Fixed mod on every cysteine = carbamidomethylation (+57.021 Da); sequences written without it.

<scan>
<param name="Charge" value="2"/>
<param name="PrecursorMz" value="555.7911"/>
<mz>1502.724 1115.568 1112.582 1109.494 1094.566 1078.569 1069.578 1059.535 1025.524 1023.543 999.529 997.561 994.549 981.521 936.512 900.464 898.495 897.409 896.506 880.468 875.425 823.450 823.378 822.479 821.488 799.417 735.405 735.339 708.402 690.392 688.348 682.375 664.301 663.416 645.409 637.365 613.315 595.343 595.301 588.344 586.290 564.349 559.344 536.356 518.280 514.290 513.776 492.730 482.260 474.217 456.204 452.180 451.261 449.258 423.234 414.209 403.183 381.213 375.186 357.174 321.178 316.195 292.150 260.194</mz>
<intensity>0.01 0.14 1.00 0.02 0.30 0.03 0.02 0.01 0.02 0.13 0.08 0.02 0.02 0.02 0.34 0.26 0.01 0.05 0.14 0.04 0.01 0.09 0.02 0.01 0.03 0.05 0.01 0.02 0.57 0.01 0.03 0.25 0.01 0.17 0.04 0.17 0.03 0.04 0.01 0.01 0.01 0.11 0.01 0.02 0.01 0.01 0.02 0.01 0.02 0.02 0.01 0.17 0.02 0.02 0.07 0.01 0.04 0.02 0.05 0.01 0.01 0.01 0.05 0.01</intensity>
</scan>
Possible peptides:
#1 SSDIAK[+86.0368]TFR, 90%
Modified residues: hydroxyisobutyrylation on K6
Elemental formula: C48H79N13O17
Calculated mass: 1109.5717 Da
Precursor mass error: -3.6 ppm
Explained intensity: 29%
Cleavages seen: 6 of 8
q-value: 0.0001
Organism: Mus musculus
Neutral mass: 1109.568 Da
Explained peaks: 423.23 -> y3; 637.37 -> y4; 708.40 -> y5; 821.49 -> y6; 936.51 -> y7; 1023.54 -> y8; 403.18 -> b4; 474.22 -> b5; 688.35 -> b6; 690.39 -> y5-H2O; 456.20 -> b5-H2O; 375.19 -> a4

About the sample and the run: Species of origin: Mus musculus. Conditions of this sample: material: kidney. Proteolysis: trypsin. Acquisition instrument: timsTOF Pro. Peaks come from MaxQuant's processed lists, in which most multiply charged fragments are given as 1+.